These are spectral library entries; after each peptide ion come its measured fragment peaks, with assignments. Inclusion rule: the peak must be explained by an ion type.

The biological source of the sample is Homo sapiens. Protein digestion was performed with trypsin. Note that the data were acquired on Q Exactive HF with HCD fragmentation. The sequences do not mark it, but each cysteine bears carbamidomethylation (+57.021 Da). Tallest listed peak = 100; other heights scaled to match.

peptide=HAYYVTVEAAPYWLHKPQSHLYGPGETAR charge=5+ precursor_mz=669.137
102.0555 | 28% [Imm-E]
110.0717 | 46% [Imm-H]
136.0759 | 100% [Imm-Y]
175.1192 | 58% [y1]
209.1038 | 25% [b2]
482.2314 | 23% [b8++]
535.2287 | 63% [b4]
634.2947 | 53% [b5]
687.3459 | 43% [y7]
706.8461 | 30% [y13++]
707.3515 | 34% [a6]
717.3369 | 85% [b6-H2O]
735.3430 | 66% [b6]
746.3808 | 63% [y19+++]
816.4056 | 24% [b7-H2O]
836.7551 | 25% [y22+++]
839.4248 | 33% [y15++]
850.4097 | 74% [y8]
895.9750 | 28% [y16++]
946.4550 | 38% [y9-NH3]
963.4800 | 42% [y9]
1119.0580 | 31% [y19++]
1412.6925 | 24% [y13]
Posterior probability: 0.99

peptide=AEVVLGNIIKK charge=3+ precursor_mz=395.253
102.0555 | 37% [Imm-E]
129.1026 | 55% [y1-H2O]
130.0869 | 28% [y1-NH3]
147.1131 | 39% [y1]
173.0925 | 100% [a2]
201.0874 | 76% [b2]
275.2074 | 23% [y2]
285.1586 | 25% [internal-LGN]
388.2917 | 13% [y3]
393.2658 | 29% [y7++]
398.2377 | 22% [internal-LGNI]
442.7989 | 13% [y8++]
672.4417 | 64% [y6]
785.5256 | 78% [y7]
884.5984 | 14% [y8]
Posterior probability: 0.99

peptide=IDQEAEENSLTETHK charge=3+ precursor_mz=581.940
101.0716 | 54% [Imm-Q]
102.0554 | 50% [Imm-E]
110.0722 | 53% [Imm-H]
129.1026 | 96% [y1-H2O]
130.0862 | 31% [y1-NH3]
147.1133 | 55% [y1]
201.1232 | 96% [a2]
229.1177 | 65% [b2]
284.1707 | 48% [y2]
357.1750 | 21% [b3]
373.1344 | 42% [internal-DQE]
385.2186 | 40% [y3]
444.1711 | 24% [internal-DQEA]
514.2622 | 32% [y4]
585.2773 | 16% [y10-H2O++]
597.2999 | 25% [y5-H2O]
615.3108 | 100% [y5]
728.3945 | 50% [y6]
749.3470 | 31% [y13-H2O++]
815.4269 | 50% [y7]
815.8636 | 21% [y14++]
929.4714 | 55% [y8]
1058.5109 | 41% [y9]
1169.5320 | 20% [y10-H2O]
1187.5551 | 31% [y10]
1258.5859 | 31% [y11]
Posterior probability: 0.99